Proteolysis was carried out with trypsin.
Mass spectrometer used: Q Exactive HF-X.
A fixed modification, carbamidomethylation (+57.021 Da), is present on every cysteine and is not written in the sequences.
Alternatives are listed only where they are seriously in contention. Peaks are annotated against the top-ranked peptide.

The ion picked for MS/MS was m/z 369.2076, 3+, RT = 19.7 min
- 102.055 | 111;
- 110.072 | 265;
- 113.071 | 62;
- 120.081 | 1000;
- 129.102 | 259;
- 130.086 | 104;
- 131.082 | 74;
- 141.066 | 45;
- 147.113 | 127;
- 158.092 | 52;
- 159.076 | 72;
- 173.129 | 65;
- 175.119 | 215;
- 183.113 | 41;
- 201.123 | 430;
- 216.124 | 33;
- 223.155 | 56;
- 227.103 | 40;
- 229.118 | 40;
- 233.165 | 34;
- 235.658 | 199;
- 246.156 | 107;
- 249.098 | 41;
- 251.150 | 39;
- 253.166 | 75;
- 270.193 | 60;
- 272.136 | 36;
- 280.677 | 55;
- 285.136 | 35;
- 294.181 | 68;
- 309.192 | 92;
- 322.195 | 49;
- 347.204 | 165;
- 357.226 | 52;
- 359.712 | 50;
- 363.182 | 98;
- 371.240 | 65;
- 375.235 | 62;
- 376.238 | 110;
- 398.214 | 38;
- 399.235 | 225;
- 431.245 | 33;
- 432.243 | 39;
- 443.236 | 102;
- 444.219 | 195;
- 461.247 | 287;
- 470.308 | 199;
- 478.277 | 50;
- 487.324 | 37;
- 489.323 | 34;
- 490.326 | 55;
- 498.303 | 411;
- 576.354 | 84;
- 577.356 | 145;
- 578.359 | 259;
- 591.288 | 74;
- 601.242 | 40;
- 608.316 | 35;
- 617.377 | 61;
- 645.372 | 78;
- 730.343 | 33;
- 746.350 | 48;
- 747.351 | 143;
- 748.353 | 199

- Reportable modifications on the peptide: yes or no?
  No, none to report.

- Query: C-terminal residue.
  Residue: arginine (R).

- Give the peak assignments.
  102.055 (imm. E), 120.081 (imm. F), 158.092 (y1-NH3), 175.119 (y1), 201.123 (int EV-CO), 229.118 (int EV), 246.156 (y2), 253.166 (b2-NH3), 270.193 (b2), 347.204 (y3), 371.240 (a3), 399.235 (b3), 443.236 (y4-H2O), 444.219 (y4-NH3), 461.247 (y4), 470.308 (a4), 498.303 (b4), 591.288 (y5-NH3), 608.316 (y5), 617.377 (a5), 645.372 (b5)

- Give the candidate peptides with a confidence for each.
  1) LREVFNTAR - 99%

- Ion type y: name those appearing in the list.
  y1, y2, y3, y4 and y5.

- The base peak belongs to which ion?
  The peak at m/z 120.081 comes from imm. F, that is, the immonium ion of phenylalanine.

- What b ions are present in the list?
  b2, b3, b4 and b5.

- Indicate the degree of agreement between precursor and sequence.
  The calculated m/z is 369.2086, so the error is -2.7 ppm.